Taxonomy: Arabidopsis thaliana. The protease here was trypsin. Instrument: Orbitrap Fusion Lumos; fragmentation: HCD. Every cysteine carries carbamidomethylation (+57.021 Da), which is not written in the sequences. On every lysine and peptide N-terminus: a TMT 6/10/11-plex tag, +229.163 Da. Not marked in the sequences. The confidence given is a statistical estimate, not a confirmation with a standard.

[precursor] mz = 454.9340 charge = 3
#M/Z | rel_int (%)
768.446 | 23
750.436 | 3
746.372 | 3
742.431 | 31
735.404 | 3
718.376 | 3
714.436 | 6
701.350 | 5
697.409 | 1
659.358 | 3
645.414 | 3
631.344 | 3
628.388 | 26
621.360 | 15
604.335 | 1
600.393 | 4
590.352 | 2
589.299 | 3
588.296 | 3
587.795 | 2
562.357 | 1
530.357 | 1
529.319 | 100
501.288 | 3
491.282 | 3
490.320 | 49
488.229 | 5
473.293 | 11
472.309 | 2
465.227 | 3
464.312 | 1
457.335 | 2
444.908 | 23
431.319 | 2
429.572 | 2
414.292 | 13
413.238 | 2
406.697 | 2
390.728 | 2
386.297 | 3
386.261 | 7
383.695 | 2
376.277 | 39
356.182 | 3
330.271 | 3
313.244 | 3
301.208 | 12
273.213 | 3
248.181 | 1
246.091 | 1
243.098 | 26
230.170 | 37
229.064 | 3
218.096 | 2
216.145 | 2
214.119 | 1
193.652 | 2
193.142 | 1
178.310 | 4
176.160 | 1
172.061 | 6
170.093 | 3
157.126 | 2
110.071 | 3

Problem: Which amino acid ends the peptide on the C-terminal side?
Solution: The residue is lysine (K).

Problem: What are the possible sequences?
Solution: AIDVNMNK
Conf.: confident
Other candidates: none in contention

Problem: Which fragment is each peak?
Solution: y1 +K = 376.277 | y2 +N = 490.320 | y3 +M = 621.360 | y4 +N = 735.404 | b1 +A = 301.208 | b2 +I = 414.292 | b3 +D = 529.319 | b4 +V = 628.388 | b5 +N = 742.431 | y2-H2O = 472.309 | y2-NH3 = 473.293 | y3-NH3 = 604.335 | y4-NH3 = 718.376 | a1 = 273.213 | a2 = 386.297 | a4 = 600.393 | a5 = 714.436 | internal-VN = 214.119 | internal-NM-CO = 218.096 | internal-NM = 246.091 | tag ion = 230.170